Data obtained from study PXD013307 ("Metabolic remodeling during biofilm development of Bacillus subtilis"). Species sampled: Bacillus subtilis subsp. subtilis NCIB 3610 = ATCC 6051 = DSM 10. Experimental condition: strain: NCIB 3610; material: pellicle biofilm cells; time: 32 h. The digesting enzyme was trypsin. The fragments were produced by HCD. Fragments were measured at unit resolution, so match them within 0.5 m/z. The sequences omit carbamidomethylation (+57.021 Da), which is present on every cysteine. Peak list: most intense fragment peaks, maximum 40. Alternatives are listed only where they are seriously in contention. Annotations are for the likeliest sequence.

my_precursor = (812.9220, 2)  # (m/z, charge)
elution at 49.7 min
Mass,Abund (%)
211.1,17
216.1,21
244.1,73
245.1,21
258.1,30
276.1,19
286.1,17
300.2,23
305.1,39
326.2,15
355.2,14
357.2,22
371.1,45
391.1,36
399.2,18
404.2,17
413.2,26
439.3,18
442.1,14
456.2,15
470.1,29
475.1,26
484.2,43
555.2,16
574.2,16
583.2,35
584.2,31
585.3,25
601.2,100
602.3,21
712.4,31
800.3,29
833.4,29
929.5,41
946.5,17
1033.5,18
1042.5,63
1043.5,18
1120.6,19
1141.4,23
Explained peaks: [(305.1, "y3 +TGK"), (404.2, "y4 +V"), (475.1, "y5 +A"), (833.4, "y9"), (946.5, "y10 +L"), (1033.5, "y11 +S"), (1120.6, "y12 +S"), (244.1, "b2 +GW"), (391.1, "b3 +F"), (929.5, "y10-NH3"), (216.1, "a2"), (574.2, "y6 or b5-H2O")]
Best candidate: GWFNSSLSTAVAVTGK (0.99)
Modified residues: none | Explained intensity: 31% | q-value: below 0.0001 | Source protein: Isoleucine--tRNA ligase (ileS, Q45477) | Taxon: Bacillus subtilis | Residues whose order the peaks leave open: G1-W2, S8-V11, T14-K16